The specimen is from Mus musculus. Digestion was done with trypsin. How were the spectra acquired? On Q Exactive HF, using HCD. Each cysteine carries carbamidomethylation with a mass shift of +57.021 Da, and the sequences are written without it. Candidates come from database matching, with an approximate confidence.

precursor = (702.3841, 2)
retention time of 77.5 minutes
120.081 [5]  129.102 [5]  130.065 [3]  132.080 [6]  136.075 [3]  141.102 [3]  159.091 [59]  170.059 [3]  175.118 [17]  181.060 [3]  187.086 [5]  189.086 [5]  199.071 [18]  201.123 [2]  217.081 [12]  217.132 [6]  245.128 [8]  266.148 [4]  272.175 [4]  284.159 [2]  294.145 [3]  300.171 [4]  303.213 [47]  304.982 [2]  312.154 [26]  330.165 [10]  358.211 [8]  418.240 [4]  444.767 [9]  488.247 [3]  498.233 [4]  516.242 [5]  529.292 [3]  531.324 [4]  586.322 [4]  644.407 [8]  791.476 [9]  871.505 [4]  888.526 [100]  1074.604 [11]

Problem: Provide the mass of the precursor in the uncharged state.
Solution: With 1.00728 as the proton mass, (m/z − 1.00728) × 2 = 1402.754 Da.

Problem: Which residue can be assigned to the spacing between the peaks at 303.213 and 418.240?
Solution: Gap of 115.027 observed, consistent with residue mass 115.027 for aspartate (D).

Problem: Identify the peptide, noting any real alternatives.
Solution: ESLWPFLIDKR
Probability: 0.99

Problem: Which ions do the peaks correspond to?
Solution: 120.081 = imm(F); 159.091 = imm(W); 175.118 = y1; 189.086 = a2; 199.071 = b2-H2O; 201.123 = int(SL); 217.081 = b2; 217.132 = int(PF-CO); 245.128 = int(PF); 272.175 = int(LW-CO); 300.171 = int(LW); 303.213 = y2; 312.154 = b3-H2O; 330.165 = b3; 358.211 = int(PFL); 418.240 = y3; 444.767 = y7++; 488.247 = a4; 498.233 = b4-H2O; 516.242 = b4; 529.292 = y8-NH3++; 531.324 = y4; 586.322 = int(PFLID); 644.407 = y5; 791.476 = y6; 871.505 = y7-NH3; 888.526 = y7; 1074.604 = y8

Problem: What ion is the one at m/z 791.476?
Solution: m/z 791.476 is assigned as y6, that is, the last 6 residues (FLIDKR), charge 1+.

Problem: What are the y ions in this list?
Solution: y1, y2, y3, y4, y5, y6, y7 and y8.

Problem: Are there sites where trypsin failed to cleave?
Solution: 1 found, after K10.